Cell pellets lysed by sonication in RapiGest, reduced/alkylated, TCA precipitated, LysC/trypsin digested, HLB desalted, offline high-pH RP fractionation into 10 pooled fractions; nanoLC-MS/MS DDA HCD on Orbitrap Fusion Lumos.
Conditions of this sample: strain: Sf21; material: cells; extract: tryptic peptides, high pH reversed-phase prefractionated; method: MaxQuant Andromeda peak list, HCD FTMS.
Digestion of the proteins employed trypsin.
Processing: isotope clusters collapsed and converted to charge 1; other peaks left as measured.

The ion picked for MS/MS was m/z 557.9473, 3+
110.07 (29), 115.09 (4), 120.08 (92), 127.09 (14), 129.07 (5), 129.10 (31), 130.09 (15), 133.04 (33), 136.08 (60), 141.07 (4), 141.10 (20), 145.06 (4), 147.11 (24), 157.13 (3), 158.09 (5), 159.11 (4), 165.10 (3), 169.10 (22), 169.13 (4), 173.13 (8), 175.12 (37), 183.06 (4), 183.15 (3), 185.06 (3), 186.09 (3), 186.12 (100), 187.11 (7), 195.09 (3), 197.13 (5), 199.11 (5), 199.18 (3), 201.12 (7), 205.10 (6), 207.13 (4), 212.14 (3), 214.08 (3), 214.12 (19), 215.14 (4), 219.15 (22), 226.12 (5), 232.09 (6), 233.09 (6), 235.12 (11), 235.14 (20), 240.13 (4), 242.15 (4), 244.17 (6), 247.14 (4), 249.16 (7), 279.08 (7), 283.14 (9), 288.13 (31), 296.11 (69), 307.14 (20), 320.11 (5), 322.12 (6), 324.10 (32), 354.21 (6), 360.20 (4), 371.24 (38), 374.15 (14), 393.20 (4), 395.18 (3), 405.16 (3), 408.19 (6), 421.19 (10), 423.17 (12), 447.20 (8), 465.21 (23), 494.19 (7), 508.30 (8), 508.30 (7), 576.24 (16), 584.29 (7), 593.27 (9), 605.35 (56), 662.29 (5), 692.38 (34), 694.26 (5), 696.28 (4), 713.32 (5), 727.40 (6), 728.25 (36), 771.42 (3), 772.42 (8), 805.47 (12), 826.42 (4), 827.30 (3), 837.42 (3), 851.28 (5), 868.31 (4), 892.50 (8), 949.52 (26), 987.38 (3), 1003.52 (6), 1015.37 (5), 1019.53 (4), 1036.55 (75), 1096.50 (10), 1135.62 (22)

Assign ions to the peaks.
y(1) +R 175.12
y(3) +PV 371.24
y(3)++ 186.12
y(4) +H 508.30
y(5) +P 605.35
y(6) +S 692.38
y(7) +L 805.47
y(8) +S 892.50
y(9) +G 949.52
y(10) +S 1036.55
y(11) +V 1135.62
b(2) +NV 214.12
b(3) +C[+57.0215] 374.15
y(1)-NH3 158.09
y(3)-NH3 354.21
y(10)-NH3 1019.53
internal-SGS 232.09
internal-VC[+57.0215]Y 423.17
immonium H 110.07
immonium C(cam) 133.04
immonium Y 136.08

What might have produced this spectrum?
1. NVC[+57.0215]YVSGSLSPHPVR | 0.99

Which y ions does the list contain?
y1, y3, y4, y5, y6, y7, y8, y9, y10 and y11.

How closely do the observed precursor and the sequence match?
Error in ppm: +0.1 (calculated m/z 557.9472).

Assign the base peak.
The peak at m/z 186.12 is the ion y(3)++, which here means the last 3 residues (PVR), charge 2+.

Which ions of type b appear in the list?
b2 and b3.